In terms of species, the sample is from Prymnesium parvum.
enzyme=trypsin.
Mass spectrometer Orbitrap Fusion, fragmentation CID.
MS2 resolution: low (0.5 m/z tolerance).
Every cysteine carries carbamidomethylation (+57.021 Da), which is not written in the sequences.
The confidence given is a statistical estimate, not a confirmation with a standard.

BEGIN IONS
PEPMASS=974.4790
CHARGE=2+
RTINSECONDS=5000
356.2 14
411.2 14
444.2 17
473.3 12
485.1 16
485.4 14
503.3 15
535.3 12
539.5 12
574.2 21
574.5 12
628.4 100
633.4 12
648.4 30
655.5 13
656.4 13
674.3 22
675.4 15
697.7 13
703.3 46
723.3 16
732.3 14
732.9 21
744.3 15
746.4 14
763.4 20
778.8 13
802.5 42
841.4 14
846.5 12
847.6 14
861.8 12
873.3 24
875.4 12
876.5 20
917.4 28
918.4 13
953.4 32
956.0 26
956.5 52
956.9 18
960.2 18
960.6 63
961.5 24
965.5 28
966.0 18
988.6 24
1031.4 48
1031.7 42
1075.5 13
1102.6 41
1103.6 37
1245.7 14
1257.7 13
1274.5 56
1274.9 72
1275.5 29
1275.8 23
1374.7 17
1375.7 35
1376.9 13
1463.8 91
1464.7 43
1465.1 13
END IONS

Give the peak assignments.
ion	m/z
y5+	503.3
y6+ +A	574.2
y7+ +E	703.3
y8+ +V	802.5
y9+ +A	873.3
y10+ +S	960.6
y11+ +A	1031.4
y12+ +A	1102.6
y13++ +Y	633.4
y15+ +PT	1463.8
y17++ +EE	861.8
b3+ +LLE	356.2
b4+ +E	485.4
b7+ +PTY	846.5
b8+ +A	917.4
b9+ +A	988.6
b10+ +S	1075.5
b12+ +AV	1245.7
b13+ +E	1374.7
a6+	655.5
prec-H2O++	965.5
b8+ iso1	918.4
y10+ iso1	961.5
y15+ iso1	1464.7

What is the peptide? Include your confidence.
  LLEEPTYAASAVEAEGAAR (99%)